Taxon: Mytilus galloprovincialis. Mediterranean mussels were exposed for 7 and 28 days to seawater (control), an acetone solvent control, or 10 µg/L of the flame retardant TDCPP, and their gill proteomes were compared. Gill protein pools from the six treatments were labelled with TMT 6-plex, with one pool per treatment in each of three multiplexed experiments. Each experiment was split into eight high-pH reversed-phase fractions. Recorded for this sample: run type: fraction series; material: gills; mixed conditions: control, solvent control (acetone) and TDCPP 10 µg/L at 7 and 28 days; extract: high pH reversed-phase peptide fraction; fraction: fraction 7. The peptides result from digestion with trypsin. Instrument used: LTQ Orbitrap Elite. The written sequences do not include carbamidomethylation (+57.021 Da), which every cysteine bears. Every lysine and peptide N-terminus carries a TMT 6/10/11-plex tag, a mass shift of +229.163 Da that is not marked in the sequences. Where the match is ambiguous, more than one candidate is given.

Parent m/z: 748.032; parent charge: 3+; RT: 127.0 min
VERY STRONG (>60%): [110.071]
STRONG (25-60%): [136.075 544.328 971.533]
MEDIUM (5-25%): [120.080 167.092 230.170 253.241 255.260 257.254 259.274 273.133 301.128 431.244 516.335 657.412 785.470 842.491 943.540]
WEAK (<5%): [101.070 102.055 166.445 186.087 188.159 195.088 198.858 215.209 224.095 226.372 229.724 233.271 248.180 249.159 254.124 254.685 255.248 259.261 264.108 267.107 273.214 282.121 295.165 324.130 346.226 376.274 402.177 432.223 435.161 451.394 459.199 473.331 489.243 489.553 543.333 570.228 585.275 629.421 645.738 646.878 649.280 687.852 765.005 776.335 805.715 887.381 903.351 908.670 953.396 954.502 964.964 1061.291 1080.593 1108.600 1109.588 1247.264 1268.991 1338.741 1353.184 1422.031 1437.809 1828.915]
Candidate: GSGLLQGEHYTM(ox)FSGHYI (prob. 99%)
Modifications: oxidation on M12; Elemental formula: C98[13C]4H149N24[15N]O30S; Calculated mass: 2241.0727 Da; Backbone bonds with an ion: 10 of 17; Protein: Putative C1q domain containing protein MgC1q11 (MgC1q11, F0V448); Residues: 162-179; Species: Mytilus galloprovincialis; Observed mass: 2241.074 Da
Peak identities:
ion	m/z
imm H	110.071
b_8+	971.533
b_4+	544.328
imm Y	136.075
b_5+	657.412
a_8+	943.540
b_7+	842.491
b_6+	785.470
tag ion	230.170
GH-CO internal	167.092
b_3+	431.244
a_4+	516.335
HY internal	301.128
HY-CO internal	273.133
imm F	120.080
a_5+	629.421
imm Q	101.070
GH internal	195.088
y_2+	295.165
b_8-NH3+	954.502
b_9+	1108.600
QG internal	186.087
y_3+	432.223
GEH internal	324.130
SGH internal	282.121
a_9+	1080.593
HYT internal	402.177
imm E	102.055
EH internal	267.107
a_2+	346.226
y_4+	489.243
SGH-H2O internal	264.108